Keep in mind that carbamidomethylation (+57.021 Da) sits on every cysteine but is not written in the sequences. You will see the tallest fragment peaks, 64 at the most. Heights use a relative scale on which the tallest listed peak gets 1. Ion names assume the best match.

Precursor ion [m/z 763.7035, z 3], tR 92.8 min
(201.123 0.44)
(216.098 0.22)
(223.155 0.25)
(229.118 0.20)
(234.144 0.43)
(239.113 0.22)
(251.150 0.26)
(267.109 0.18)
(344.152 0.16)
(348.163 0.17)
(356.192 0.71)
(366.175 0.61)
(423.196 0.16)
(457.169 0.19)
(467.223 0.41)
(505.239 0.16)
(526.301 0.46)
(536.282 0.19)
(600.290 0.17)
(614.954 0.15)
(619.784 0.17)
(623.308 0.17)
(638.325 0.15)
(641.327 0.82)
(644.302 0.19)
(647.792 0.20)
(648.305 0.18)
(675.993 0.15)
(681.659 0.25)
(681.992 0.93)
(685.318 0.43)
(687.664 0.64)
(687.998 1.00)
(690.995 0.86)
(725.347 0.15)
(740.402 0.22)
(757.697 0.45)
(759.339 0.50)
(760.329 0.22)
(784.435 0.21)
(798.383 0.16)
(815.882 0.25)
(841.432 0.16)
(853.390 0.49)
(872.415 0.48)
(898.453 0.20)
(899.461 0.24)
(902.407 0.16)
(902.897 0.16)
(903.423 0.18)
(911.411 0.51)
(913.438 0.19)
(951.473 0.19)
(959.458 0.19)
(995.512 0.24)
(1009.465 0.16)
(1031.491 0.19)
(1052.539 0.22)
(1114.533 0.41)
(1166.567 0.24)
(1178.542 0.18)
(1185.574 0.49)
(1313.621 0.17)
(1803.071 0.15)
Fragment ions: y3 +HLS at 356.192, y5 +GL at 526.301, y6 +N[Deamidated] at 641.327, y7 +V at 740.402, y8 +T at 841.432, y9 +G at 898.453, y10 +P at 995.512, y11 +G at 1052.539, y12 +N at 1166.567, y19^3 at 687.664, b2 +VE at 229.118, b3 +H at 366.175, b4 +T at 467.223, b6 +YE at 759.339, b7 +L at 872.415, b8 +H at 1009.465, b8^2 at 505.239, b11^2 +NNG at 647.792, y6-H2O at 623.308, y17-NH3^2 at 903.423, b3-H2O at 348.163, b15-H2O^2 at 815.882, b17-NH3^2 at 902.407, a2 at 201.123, parent-H2O^3 at 757.697, int(N[Deamidated]GLH) at 423.196, y19^3+i at 687.998
Best match: VEHTYELHNNGPGTVN[Deamidated]GLHLS
Confidence in the match: 0.99
Mods: deamidation on N16; Theoretical neutral mass: 2288.0822 Da; Error: +2.8 ppm; Matched intensity: 49%; Bond coverage: 15 of 20; Species: Homo sapiens; Observed mass: 2288.089 Da; Residues the ladder does not order: V1-E2, Y5-E6, G17-L18, H19-S21

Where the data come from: Species: Homo sapiens. Experimental condition: material: peripheral blood mononuclear cell nuclear extract; treatment: none (nuclear proteome); extract: nuclear extract, FASP digest; method: label-free, SAX fractionation; fraction: SAX pH 5. Tandem mass spectra were obtained by HCD.